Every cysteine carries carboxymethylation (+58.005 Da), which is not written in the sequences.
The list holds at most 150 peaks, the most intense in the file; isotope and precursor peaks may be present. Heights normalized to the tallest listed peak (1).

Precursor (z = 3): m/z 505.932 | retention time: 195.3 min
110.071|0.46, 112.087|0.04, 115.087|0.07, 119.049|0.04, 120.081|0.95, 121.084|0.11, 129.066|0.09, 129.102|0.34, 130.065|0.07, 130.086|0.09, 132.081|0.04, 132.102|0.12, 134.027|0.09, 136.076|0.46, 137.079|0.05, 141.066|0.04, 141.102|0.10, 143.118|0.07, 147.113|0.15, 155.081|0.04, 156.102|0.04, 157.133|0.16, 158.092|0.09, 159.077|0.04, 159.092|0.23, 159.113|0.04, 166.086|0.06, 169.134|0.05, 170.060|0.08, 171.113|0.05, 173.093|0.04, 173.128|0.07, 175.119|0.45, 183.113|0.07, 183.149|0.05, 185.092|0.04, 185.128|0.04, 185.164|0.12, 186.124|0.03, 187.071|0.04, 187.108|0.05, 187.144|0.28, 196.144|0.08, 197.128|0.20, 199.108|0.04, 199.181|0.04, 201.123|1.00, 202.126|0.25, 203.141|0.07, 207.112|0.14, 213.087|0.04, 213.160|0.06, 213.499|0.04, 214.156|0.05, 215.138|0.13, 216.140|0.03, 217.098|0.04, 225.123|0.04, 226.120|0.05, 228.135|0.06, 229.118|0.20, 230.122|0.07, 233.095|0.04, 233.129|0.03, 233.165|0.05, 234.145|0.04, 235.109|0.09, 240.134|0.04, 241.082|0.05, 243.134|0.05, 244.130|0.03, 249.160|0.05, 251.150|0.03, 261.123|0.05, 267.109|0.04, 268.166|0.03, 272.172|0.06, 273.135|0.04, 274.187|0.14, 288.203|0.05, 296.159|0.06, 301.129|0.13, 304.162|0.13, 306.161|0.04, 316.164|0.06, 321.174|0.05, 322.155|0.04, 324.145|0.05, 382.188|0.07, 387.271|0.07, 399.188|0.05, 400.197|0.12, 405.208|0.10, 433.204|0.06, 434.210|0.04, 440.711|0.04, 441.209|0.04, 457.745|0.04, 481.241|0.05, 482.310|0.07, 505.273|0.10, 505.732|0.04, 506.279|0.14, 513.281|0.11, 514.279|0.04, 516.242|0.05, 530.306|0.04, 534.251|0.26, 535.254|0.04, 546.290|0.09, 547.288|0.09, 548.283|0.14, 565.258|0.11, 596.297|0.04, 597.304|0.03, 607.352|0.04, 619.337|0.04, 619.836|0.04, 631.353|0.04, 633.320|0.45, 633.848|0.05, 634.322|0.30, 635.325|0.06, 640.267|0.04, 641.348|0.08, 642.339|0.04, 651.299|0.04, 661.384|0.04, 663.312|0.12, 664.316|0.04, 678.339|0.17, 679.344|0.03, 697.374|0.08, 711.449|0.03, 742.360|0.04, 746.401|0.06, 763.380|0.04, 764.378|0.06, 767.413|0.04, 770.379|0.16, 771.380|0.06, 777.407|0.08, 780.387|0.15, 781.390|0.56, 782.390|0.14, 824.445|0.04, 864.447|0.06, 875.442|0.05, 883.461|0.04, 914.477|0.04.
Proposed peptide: HYVLQELVETER (almost certain, 99%)
Mods: none
Theoretical neutral mass: 1514.7729 Da
Share of listed intensity explained: 26%
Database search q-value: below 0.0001
Observed mass: 1514.774 Da
Order not fixed by the main ion series: H1-Y2
Annotation:
m/z 110.071: H immonium
m/z 112.087: R-NH3 immonium
m/z 136.076: Y immonium
m/z 137.079: Y immonium iso1
m/z 158.092: y1-NH3
m/z 175.119: y1
m/z 273.135: a2
m/z 301.129: b2
m/z 304.162: y2
m/z 321.174: b5++
m/z 382.188: b3-H2O
m/z 400.197: b3
m/z 405.208: y3
m/z 513.281: b4
m/z 516.242: y4-H2O
m/z 534.251: y4
m/z 535.254: y4 iso1
m/z 547.288: b9-H2O++
m/z 633.320: y5
m/z 634.322: y5 iso1
m/z 635.325: y5 iso2
m/z 746.401: y6
m/z 770.379: b6
m/z 771.380: b6 iso1
m/z 875.442: y7
m/z 883.461: b7

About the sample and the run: Species in the dataset: Callithrix jacchus and Mus musculus. Peptides were produced with trypsin as the protease. The peptide ions were fragmented by HCD; the mass spectrometer was Q Exactive HF-X.